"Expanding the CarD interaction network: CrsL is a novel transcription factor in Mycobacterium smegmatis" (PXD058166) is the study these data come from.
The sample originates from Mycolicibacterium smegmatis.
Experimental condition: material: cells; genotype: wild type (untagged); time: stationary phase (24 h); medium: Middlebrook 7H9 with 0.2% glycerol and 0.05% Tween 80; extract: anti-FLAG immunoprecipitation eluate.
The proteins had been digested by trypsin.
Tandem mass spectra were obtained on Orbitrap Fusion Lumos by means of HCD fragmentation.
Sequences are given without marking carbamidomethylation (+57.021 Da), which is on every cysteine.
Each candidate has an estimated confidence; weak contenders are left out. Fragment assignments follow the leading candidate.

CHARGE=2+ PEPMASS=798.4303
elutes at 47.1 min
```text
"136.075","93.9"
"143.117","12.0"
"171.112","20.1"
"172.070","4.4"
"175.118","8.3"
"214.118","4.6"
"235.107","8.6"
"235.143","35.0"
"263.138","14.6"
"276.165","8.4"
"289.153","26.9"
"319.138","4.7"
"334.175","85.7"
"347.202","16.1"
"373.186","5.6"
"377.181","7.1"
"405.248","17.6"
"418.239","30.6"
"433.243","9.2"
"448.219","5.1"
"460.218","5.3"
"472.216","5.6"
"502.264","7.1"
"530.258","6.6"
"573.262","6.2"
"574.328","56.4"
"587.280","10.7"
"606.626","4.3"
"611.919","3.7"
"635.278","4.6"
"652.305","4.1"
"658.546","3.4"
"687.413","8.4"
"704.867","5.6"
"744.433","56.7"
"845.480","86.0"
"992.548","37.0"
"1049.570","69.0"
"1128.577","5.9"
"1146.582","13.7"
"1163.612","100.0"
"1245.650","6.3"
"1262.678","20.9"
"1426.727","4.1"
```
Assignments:
y12	1163.612
imm(Y)	136.075
y9	845.480
b3	334.175
y11	1049.570
y8	744.433
y6	574.328
y10	992.548
int YV-CO	235.143
y4	418.239
y13	1262.678
b2	171.112
a4	405.248
y3	347.202
int YV	263.138
y12-NH3	1146.582
a2	143.117
b6-NH3	587.280
b4	433.243
int AY	235.107
y2	276.165
y7	687.413
y1	175.118
int YVN	377.181
b5-NH3	530.258
y13-NH3	1245.650
y14-NH3²⁺	704.867
int AYVN	448.219
int NGF	319.138
int VN	214.118
int NG	172.070
Rank 1: VAYVNGFTGLGVAATR [99%]
PTMs: none
Molecular formula: C72H114N20O21
Monoisotopic mass: 1594.8467 Da
Explained intensity: 91%
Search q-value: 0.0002
Residues the ladder does not order: V1-A2, G11-V12